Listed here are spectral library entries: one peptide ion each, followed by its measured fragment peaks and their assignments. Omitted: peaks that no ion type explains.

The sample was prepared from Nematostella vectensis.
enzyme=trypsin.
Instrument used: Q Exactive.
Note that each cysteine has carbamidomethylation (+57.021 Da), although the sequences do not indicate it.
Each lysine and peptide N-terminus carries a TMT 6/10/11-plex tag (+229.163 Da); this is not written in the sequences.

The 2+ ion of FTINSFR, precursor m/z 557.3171
x:175.12 I:100.0 id:y1
x:230.17 I:91.5 id:cleaved tag
x:120.08 I:53.6 id:immonium F
x:792.44 I:27.6 id:b5
x:158.09 I:27.1 id:y1-NH3
x:705.41 I:26.7 id:b4
x:737.39 I:22.9 id:y6
x:591.37 I:20.9 id:b3
x:478.28 I:20.8 id:b2
x:377.24 I:18.8 id:b1
x:112.09 I:15.8 id:immonium R-NH3
x:460.28 I:15.3 id:b2-H2O
x:774.43 I:11.1 id:b5-H2O
x:349.24 I:10.2 id:a1
x:764.45 I:10.1 id:a5
x:506.23 I:10.1 id:y4-NH3
x:305.16 I:9.7 id:y2-NH3
x:636.34 I:7.1 id:y5
x:322.19 I:6.2 id:y2
x:563.37 I:6.1 id:a3
x:409.22 I:5.2 id:y3
x:392.19 I:5.2 id:y3-NH3
x:523.26 I:4.6 id:y4
x:450.29 I:4.2 id:a2
Estimated probability: 99%

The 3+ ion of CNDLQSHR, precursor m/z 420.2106
x:619.27 I:100.0 id:b3
x:399.21 I:44.3 id:y3
x:527.27 I:33.9 id:y4
x:504.24 I:25.5 id:b2
x:510.24 I:20.5 id:y4-NH3
x:390.20 I:17.7 id:b1
x:110.07 I:14.0 id:immonium H
x:101.07 I:13.8 id:immonium Q
x:312.18 I:13.4 id:y2
x:602.24 I:11.2 id:b3-NH3
x:509.26 I:11.0 id:y4-H2O
x:362.20 I:7.5 id:a1
x:230.17 I:7.3 id:cleaved tag
x:732.35 I:7.3 id:b4
x:158.09 I:5.6 id:y1-NH3
x:640.35 I:4.8 id:y5
x:295.15 I:4.6 id:y2-NH3
x:476.25 I:3.8 id:a2
x:112.09 I:3.1 id:immonium R-NH3
x:353.15 I:2.7 id:int QSH
x:601.26 I:2.4 id:b3-H2O
x:381.20 I:1.8 id:y3-H2O
Estimated probability: 99%

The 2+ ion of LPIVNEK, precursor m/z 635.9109
x:230.17 I:100.0 id:cleaved tag
x:928.56 I:77.1 id:y6
x:343.25 I:64.9 id:b1
x:315.26 I:46.3 id:a1
x:619.36 I:20.6 id:y3
x:718.43 I:19.5 id:y4
x:376.27 I:19.4 id:y1
x:183.15 I:10.9 id:int PI-CO
x:211.14 I:9.1 id:int PI
x:505.32 I:8.3 id:y2
x:553.39 I:6.1 id:b3
x:464.79 I:5.0 id:y6²⁺
x:652.46 I:5.0 id:b4
x:831.51 I:4.5 id:y5
x:440.31 I:3.3 id:b2
x:895.54 I:2.5 id:b6
x:766.50 I:2.4 id:b5
x:310.21 I:2.4 id:int PIV
x:553.30 I:2.4 id:int PIVNE
x:525.40 I:2.2 id:a3
x:910.55 I:2.2 id:y6-H2O
x:602.33 I:1.5 id:y3-NH3
x:424.25 I:1.2 id:int PIVN
x:487.30 I:1.2 id:y2-H2O
x:624.46 I:1.2 id:a4
Estimated probability: 99%

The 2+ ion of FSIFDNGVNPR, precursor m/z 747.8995
x:230.17 I:100.0 id:cleaved tag
x:656.35 I:66.4 id:y6
x:839.45 I:34.4 id:b5
x:255.14 I:30.7 id:y2-NH3
x:1010.51 I:24.3 id:b7
x:377.24 I:23.4 id:b1
x:272.17 I:23.4 id:y2
x:464.27 I:22.8 id:b2
x:1118.55 I:22.0 id:y10
x:369.19 I:16.5 id:y3-NH3
x:577.35 I:16.2 id:b3
x:349.24 I:15.9 id:a1
x:120.08 I:15.0 id:immonium F
x:918.44 I:13.0 id:y8
x:175.12 I:12.9 id:y1
x:1223.62 I:10.7 id:b9
x:724.42 I:9.7 id:b4
x:1031.52 I:8.1 id:y9
x:549.36 I:8.0 id:a3
x:1109.58 I:7.4 id:b8
x:639.32 I:6.8 id:y6-NH3
x:953.49 I:6.8 id:b6
x:112.09 I:6.4 id:immonium R-NH3
x:771.37 I:6.2 id:y7
x:158.09 I:5.2 id:y1-NH3
x:542.30 I:5.1 id:y5
x:1081.58 I:4.8 id:a8
x:436.27 I:4.2 id:a2
x:386.21 I:4.1 id:y3
Estimated probability: 99%